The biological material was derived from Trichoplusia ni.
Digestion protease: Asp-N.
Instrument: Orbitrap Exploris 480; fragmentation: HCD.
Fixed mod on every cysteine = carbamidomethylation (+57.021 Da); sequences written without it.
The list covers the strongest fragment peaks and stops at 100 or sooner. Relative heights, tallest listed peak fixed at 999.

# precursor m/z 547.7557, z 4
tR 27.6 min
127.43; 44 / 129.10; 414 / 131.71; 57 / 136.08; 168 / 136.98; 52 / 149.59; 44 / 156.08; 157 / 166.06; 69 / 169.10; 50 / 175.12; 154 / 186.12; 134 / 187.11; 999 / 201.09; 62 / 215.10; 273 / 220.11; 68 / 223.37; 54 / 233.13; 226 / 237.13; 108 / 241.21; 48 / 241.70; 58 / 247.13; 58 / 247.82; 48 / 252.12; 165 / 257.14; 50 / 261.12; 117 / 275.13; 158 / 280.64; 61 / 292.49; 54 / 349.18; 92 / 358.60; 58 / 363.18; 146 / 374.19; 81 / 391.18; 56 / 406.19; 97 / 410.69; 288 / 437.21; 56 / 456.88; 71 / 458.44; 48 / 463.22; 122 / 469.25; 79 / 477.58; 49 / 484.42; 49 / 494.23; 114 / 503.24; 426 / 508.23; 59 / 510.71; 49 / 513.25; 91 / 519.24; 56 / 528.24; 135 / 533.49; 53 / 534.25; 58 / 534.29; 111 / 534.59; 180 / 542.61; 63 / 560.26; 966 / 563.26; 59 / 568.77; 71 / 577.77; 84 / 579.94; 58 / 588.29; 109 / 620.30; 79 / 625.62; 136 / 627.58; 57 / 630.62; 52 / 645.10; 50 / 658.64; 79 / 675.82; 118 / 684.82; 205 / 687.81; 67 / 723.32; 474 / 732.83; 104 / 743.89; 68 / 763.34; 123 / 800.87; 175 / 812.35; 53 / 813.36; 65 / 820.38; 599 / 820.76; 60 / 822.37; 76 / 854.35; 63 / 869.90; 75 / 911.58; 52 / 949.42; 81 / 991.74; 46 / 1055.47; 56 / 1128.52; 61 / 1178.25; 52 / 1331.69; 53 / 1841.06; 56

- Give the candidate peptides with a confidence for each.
  - DVVHHHAEEGKEPYGPACR (near certain)

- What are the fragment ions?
  y1 +R 175.12
y3 +AC 406.19
y4 +P 503.24
y4++ 252.12
y5 +G 560.26
y5++ 280.64
y6 +Y 723.32
y7 +P 820.38
y7++ 410.69
y8 +E 949.42
y14++ 800.87
y14+++ 534.25
y15+++ +H 579.94
y16+++ +H 625.62
y17+++ +V 658.64
y17++++ 494.23
b2 +DV 215.10
b5 +VHH 588.29
b6++ +H 363.18
b8++ +AE 463.22
b11++ +EGK 620.30
b12++ +E 684.82
b12+++ 456.88
y12-H2O++ 687.81
b12-H2O++ 675.82
a2 187.11
PA internal 169.10
GK internal 186.12
AE internal 201.09
PY-CO internal 233.13
VH internal 237.13
HH-CO internal 247.13
PY internal 261.12
HH internal 275.13
VHH internal 374.19
Imm-Y 136.08